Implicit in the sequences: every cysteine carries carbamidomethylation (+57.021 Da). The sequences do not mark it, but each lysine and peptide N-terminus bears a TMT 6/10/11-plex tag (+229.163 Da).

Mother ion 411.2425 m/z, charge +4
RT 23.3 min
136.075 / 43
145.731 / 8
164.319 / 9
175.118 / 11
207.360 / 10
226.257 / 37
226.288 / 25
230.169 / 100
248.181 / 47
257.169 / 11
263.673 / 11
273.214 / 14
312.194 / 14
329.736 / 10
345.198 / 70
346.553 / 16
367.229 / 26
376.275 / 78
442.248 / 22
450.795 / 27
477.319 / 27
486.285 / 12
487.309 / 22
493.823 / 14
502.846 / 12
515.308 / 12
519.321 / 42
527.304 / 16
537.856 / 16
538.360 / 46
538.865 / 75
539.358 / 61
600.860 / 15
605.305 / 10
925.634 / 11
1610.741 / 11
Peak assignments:
mz,ion
376.275,y1
477.319,y2
450.795,y6++
519.321,y7++
346.553,y7+++
600.860,y8++
345.198,b1
442.248,b2
605.305,b3
312.194,int. PLT
136.075,imm(Y)
230.169,cleaved tag
Match: DPYHGRPLTK (secure, 99%)
Chemical formula: C69[13C]8H122N18[15N]2O19
Precursor mass error: +0.3 ppm
From protein: Procollagen galactosyltransferase 1 (COLGALT1, Q8NBJ5)
Position in protein: 398-407
Taxon: Homo sapiens
Precursor neutral mass: 1640.941 Da

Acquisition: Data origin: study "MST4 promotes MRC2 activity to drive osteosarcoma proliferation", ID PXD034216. The sample was taken from Homo sapiens. Cell pellets lysed in SDT buffer, FASP trypsin digestion, TMT 6-plex labelling, high-pH reverse-phase fractionation, nanoLC C18 separation, Orbitrap data-dependent top10 HCD acquisition in positive mode. Recorded for this sample: strain: SaOS-2; material: osteosarcoma cells; tmt mix: MST4 overexpression and empty vector control, three replicates each. The proteins had been digested by trypsin. Mass spectrometer: Orbitrap Fusion. Fragmentation method: HCD.